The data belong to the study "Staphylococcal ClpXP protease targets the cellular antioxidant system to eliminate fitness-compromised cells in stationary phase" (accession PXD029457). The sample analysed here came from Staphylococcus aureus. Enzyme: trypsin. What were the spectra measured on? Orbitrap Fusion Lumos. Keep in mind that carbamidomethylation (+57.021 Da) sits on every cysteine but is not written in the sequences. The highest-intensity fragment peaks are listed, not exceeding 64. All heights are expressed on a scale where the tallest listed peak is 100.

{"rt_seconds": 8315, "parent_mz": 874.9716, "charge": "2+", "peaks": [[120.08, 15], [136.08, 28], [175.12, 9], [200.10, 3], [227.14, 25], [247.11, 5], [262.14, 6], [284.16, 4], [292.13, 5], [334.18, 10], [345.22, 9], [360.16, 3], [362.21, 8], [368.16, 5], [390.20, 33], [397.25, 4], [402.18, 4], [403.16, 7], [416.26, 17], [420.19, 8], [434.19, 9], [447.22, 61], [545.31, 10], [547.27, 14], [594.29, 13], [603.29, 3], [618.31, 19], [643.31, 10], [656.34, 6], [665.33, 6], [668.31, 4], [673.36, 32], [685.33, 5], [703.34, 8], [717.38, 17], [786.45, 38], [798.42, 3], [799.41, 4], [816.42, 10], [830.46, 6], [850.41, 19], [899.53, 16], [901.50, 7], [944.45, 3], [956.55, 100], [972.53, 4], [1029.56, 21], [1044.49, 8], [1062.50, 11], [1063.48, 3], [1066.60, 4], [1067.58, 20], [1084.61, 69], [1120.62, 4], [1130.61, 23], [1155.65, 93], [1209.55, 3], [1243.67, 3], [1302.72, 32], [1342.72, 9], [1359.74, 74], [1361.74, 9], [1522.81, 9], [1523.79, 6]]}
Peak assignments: 175.12 y1 | 345.22 y3 | 416.26 y4 | 545.31 y5 | 673.36 y6 | 786.45 y7 | 899.53 y8 | 956.55 y9 | 1084.61 y10 | 1155.65 y11 | 1302.72 y12 | 1359.74 y13 | 1522.81 y14 | 227.14 b2 | 390.20 b3 | 447.22 b4 | 594.29 b5 | 665.33 b6 | 850.41 b8 | 656.34 y6-NH3 | 1066.60 y10-H2O | 1067.58 y10-NH3 | 1342.72 y13-NH3 | 362.21 a3 | 200.10 int(AQ) | 334.18 int(LYG) | 368.16 int(YGF) | 120.08 immonium F | 136.08 immonium Y
Rank 1: (ac)-ALYGFAQGLIQEAGIR (confident, 99%)
PTMs: acetylation on the N-terminus; Elemental formula: C80H125N21O23; Precursor error: +1.7 ppm; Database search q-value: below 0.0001; Order not shown by the fragments: A1-L2, G14-I15